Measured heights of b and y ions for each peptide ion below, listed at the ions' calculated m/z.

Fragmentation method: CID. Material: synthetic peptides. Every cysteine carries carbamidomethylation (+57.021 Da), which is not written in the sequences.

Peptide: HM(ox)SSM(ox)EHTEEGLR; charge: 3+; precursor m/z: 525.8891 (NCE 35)
* 285.102 = 15 "b2"
* 345.224 = 15 "y3"
* 421.212 = 15 "y7(2+)"
* 436.655 = 31 "b7(2+)"
* 474.267 = 15 "y4"
* 487.179 = 23 "b8(2+)"
* 603.310 = 38 "y5"
* 616.221 = 15 "b10(2+)"
* 644.732 = 8 "b11(2+)"
* 646.283 = 85 "y11(2+)"
* 701.274 = 8 "b12(2+)"
* 704.357 = 54 "y6"
* 719.800 = 100 "y12(2+)"
* 735.244 = 8 "b6"

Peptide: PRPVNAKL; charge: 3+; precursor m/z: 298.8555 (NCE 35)
* 132.102 = 21 "y1"
* 223.142 = 8 "y4(2+)"
* 225.645 = 25 "b4(2+)"
* 254.161 = 88 "b2"
* 260.197 = 17 "y2"
* 282.666 = 38 "b5(2+)"
* 318.185 = 8 "b6(2+)"
* 321.203 = 100 "y6(2+)"
* 331.234 = 33 "y3"
* 351.214 = 4 "b3"
* 382.232 = 25 "b7(2+)"
* 399.253 = 62 "y7(2+)"
* 445.277 = 50 "y4"
* 450.282 = 17 "b4"

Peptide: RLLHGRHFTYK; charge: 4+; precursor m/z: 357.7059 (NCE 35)
* 135.600 = 20 "b2(2+)"
* 147.113 = 10 "y1"
* 245.158 = 3 "b6(3+)"
* 260.671 = 24 "b4(2+)"
* 270.192 = 27 "b2"
* 279.650 = 28 "y4(2+)"
* 284.489 = 1 "y6(3+)"
* 289.182 = 1 "b5(2+)"
* 290.844 = 10 "b7(3+)"
* 303.496 = 2 "y7(3+)"
* 310.176 = 13 "y2"
* 339.867 = 19 "b8(3+)"
* 348.179 = 16 "y5(2+)"
* 349.182 = 90 "y8(3+)"
* 367.233 = 66 "b6(2+)"
* 373.549 = 38 "b9(3+)"
* 383.277 = 55 "b3"
* 386.877 = 3 "y9(3+)"
* 411.224 = 13 "y3"
* 424.572 = 13 "y10(3+)"
* 426.230 = 2 "y6(2+)"
* 427.904 = 46 "b10(3+)"
* 435.762 = 38 "b7(2+)"
* 454.741 = 100 "y7(2+)"
* 509.296 = 12 "b8(2+)"
* 520.335 = 3 "b4"
* 523.270 = 35 "y8(2+)"
* 558.292 = 6 "y4"
* 559.820 = 32 "b9(2+)"
* 577.357 = 1 "b5"
* 579.812 = 3 "y9(2+)"
* 636.354 = 2 "y10(2+)"
* 641.352 = 2 "b10(2+)"
* 733.458 = 2 "b6"

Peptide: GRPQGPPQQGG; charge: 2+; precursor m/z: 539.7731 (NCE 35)
* 214.130 = 15 "b2"
* 261.119 = 5 "y3"
* 409.717 = 6 "b8(2+)"
* 439.241 = 22 "b4"
* 473.746 = 100 "b9(2+)"
* 486.231 = 6 "y5"
* 496.263 = 19 "b5"
* 502.257 = 34 "b10(2+)"
* 511.262 = 2 "y10(2+)"
* 583.283 = 14 "y6"
* 593.315 = 5 "b6"
* 640.305 = 17 "y7"
* 690.368 = 2 "b7"
* 818.427 = 24 "b8"
* 865.416 = 50 "y9"

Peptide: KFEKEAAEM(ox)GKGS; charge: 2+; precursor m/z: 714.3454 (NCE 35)
* 276.171 = 4 "b2"
* 348.188 = 3 "y4"
* 405.213 = 9 "b3"
* 448.195 = 1 "y9(2+)"
* 495.223 = 13 "y5"
* 512.242 = 2 "y10(2+)"
* 533.308 = 10 "b4"
* 540.755 = 4 "b9(2+)"
* 569.266 = 10 "b10(2+)"
* 624.266 = 12 "y6"
* 633.313 = 100 "b11(2+)"
* 650.298 = 24 "y12(2+)"
* 661.824 = 24 "b12(2+)"
* 662.351 = 17 "b5"
* 695.303 = 9 "y7"
* 733.388 = 11 "b6"
* 766.340 = 14 "y8"
* 804.425 = 11 "b7"
* 895.383 = 17 "y9"
* 933.468 = 30 "b8"
* 1023.478 = 16 "y10"
* 1080.503 = 10 "b9"
* 1137.525 = 6 "b10"
* 1152.520 = 10 "y11"
* 1299.589 = 3 "y12"

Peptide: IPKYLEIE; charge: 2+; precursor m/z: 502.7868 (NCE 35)
* 148.060 = 8 "y1"
* 211.144 = 4 "b2"
* 261.145 = 17 "y2"
* 339.239 = 3 "b3"
* 372.718 = 10 "b6(2+)"
* 390.187 = 6 "y3"
* 397.718 = 2 "y6(2+)"
* 429.260 = 21 "b7(2+)"
* 446.245 = 100 "y7(2+)"
* 615.386 = 9 "b5"
* 666.334 = 2 "y5"
* 744.429 = 34 "b6"
* 794.429 = 17 "y6"
* 857.513 = 38 "b7"
* 891.482 = 37 "y7"

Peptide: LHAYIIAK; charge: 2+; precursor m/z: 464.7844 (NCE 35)
* 147.113 = 2 "y1"
* 218.150 = 3 "y2"
* 251.150 = 59 "b2"
* 304.194 = 2 "y5(2+)"
* 322.187 = 11 "b3"
* 331.234 = 3 "y3"
* 408.242 = 91 "y7(2+)"
* 444.318 = 2 "y4"
* 485.251 = 2 "b4"
* 598.335 = 4 "b5"
* 607.381 = 15 "y5"
* 678.419 = 100 "y6"
* 711.419 = 6 "b6"
* 782.456 = 7 "b7"
* 815.477 = 2 "y7"

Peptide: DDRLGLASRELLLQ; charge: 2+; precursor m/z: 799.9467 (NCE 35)
* 387.162 = 2 "b3"
* 500.246 = 2 "b4"
* 557.268 = 4 "b5"
* 670.352 = 5 "b6"
* 684.920 = 59 "y12(2+)"
* 726.912 = 6 "b13(2+)"
* 742.433 = 100 "y13(2+)"
* 771.472 = 3 "y6"
* 858.504 = 1 "y7"
* 929.541 = 2 "y8"
* 1099.647 = 3 "y10"
* 1212.731 = 5 "y11"

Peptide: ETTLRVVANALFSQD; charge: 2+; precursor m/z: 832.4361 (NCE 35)
* 262.103 = 5 "y2"
* 332.145 = 6 "b3"
* 349.135 = 18 "y3"
* 496.204 = 27 "y4"
* 528.296 = 5 "b10(2+)"
* 584.838 = 3 "b11(2+)"
* 601.330 = 7 "b5"
* 609.288 = 15 "y5"
* 610.325 = 6 "y11(2+)"
* 658.372 = 19 "b12(2+)"
* 666.867 = 4 "y12(2+)"
* 680.325 = 20 "y6"
* 700.399 = 20 "b6"
* 701.888 = 17 "b13(2+)"
* 717.391 = 9 "y13(2+)"
* 765.917 = 100 "b14(2+)"
* 767.915 = 7 "y14(2+)"
* 794.368 = 27 "y7"
* 799.467 = 41 "b7"
* 865.405 = 24 "y8"
* 870.504 = 25 "b8"
* 964.473 = 7 "y9"
* 984.547 = 20 "b9"
* 1055.584 = 22 "b10"
* 1168.668 = 52 "b11"
* 1219.643 = 1 "y11"
* 1315.737 = 54 "b12"
* 1402.769 = 11 "b13"
* 1433.775 = 2 "y13"

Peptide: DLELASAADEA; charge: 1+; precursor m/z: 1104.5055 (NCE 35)
* 471.245 = 1 "b4"
* 542.282 = 7 "b5"
* 563.231 = 8 "y6"
* 629.314 = 7 "b6"
* 634.268 = 5 "y7"
* 700.351 = 14 "b7"
* 747.352 = 5 "y8"
* 771.388 = 39 "b8"
* 876.395 = 3 "y9"
* 886.415 = 23 "b9"
* 1015.458 = 100 "b10"

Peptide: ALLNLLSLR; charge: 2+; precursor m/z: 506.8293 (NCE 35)
* 175.119 = 4 "y1"
* 185.128 = 23 "b2"
* 288.203 = 9 "y2"
* 298.213 = 15 "b3"
* 375.235 = 56 "y3"
* 412.255 = 22 "b4"
* 414.769 = 61 "y7(2+)"
* 471.311 = 7 "y8(2+)"
* 488.319 = 100 "y4"
* 525.340 = 17 "b5"
* 601.403 = 41 "y5"
* 638.424 = 16 "b6"
* 715.446 = 63 "y6"
* 725.456 = 3 "b7"
* 828.530 = 40 "y7"
* 838.540 = 2 "b8"

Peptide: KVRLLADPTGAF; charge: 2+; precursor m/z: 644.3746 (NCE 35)
* 384.272 = 2 "b3"
* 395.193 = 2 "y4"
* 398.756 = 2 "b7(2+)"
* 492.245 = 68 "y5"
* 497.356 = 9 "b4"
* 526.317 = 14 "b10(2+)"
* 530.793 = 2 "y10(2+)"
* 561.835 = 92 "b11(2+)"
* 607.272 = 6 "y6"
* 610.440 = 7 "b5"
* 678.309 = 2 "y7"
* 681.477 = 12 "b6"
* 796.504 = 100 "b7"
* 893.557 = 2 "b8"
* 904.477 = 2 "y9"
* 994.604 = 2 "b9"
* 1051.626 = 2 "b10"
* 1060.579 = 2 "y10"
* 1122.663 = 2 "b11"
* 1159.647 = 2 "y11"

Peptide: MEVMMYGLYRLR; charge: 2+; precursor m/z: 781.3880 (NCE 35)
* 261.090 = 11 "b2"
* 288.203 = 4 "y2"
* 360.159 = 18 "b3"
* 444.304 = 2 "y3"
* 470.772 = 4 "y7(2+)"
* 491.199 = 6 "b4"
* 536.292 = 8 "y8(2+)"
* 601.812 = 7 "y9(2+)"
* 607.367 = 4 "y4"
* 622.240 = 6 "b5"
* 637.790 = 1 "b10(2+)"
* 651.346 = 100 "y10(2+)"
* 694.332 = 2 "b11(2+)"
* 715.868 = 6 "y11(2+)"
* 720.452 = 4 "y5"
* 842.325 = 1 "b7"
* 940.536 = 16 "y7"
* 955.409 = 1 "b8"
* 1071.577 = 8 "y8"
* 1118.472 = 2 "b9"
* 1202.617 = 5 "y9"
* 1274.573 = 11 "b10"
* 1301.686 = 2 "y10"
* 1387.657 = 16 "b11"